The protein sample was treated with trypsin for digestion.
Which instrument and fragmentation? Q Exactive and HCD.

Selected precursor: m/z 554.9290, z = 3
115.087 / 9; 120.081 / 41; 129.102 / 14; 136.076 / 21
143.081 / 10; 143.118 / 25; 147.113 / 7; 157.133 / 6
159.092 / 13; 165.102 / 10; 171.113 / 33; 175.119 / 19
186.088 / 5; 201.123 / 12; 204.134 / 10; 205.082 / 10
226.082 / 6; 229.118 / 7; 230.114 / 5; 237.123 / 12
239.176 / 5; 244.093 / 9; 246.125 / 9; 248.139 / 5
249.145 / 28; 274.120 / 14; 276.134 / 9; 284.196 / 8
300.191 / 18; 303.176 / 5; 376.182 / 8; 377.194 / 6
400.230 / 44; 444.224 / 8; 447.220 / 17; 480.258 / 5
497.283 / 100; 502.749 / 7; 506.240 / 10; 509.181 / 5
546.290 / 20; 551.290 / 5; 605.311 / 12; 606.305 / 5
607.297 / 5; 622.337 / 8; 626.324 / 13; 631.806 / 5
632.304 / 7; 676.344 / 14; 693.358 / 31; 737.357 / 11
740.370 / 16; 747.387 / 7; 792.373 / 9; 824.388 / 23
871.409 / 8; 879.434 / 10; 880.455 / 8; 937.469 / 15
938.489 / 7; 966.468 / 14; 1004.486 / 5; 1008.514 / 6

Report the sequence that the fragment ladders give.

Neutral mass 1661.765 Da (precursor m/z 554.9290, 3+).

y series, read from the C-terminus, beginning at water plus a proton (19.018):
y1 175.119: +156.101 = R
y ion 303.176: +128.057 = a gap, perhaps Q, or A + G
y ion 400.230: +97.054 = P
y ion 497.283: +97.053 = P
y ion 626.324: +129.041 = E
y ion 740.370: +114.046 = N
y ion 871.409: +131.039 = M
Last y ion to whole peptide (MH+): 791.36 = residues not identified by this step

b series | from N-terminus | start H+ (1.007):
b2 171.113: +170.106 = a gap, perhaps A + V, or G + L/I
b3 284.196: +113.083 = L/I
b4 444.224: +160.028 = C(+57.02)
b5 607.297: +163.073 = Y
b7 792.373: +185.076 = a gap, perhaps A + N, or G + Q

These singly charged ions give only part of the sequence: {170.106}LC[Carbamidomethyl]Y{185.076}MNEPP{128.057}R. I and L are not distinguished.

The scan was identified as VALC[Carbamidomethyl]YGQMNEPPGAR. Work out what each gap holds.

170.106 Da is VA, whose residues add up to 170.106.
185.076 Da is GQ, whose residues add up to 185.080.
128.057 Da is GA, whose residues add up to 128.059.
Peptide mass: 1661.765 Da (calculated).

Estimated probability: 99%
Assigned peaks: 136.076 = immonium Y; 143.118 = a2; 171.113 = b2; 175.119 = y1; 186.088 = int GQ; 226.082 = int NE-18; 244.093 = int NE; 246.125 = int LC[Carbamidomethyl]-28; 249.145 = y5^2; 274.120 = int LC[Carbamidomethyl]; 284.196 = b3; 303.176 = y3; 400.230 = y4; 444.224 = b4; 480.258 = y5-17; 497.283 = y5; 509.181 = int C[Carbamidomethyl]YGQ; 607.297 = b5; 626.324 = y6; 740.370 = y7; 792.373 = b7; 871.409 = y8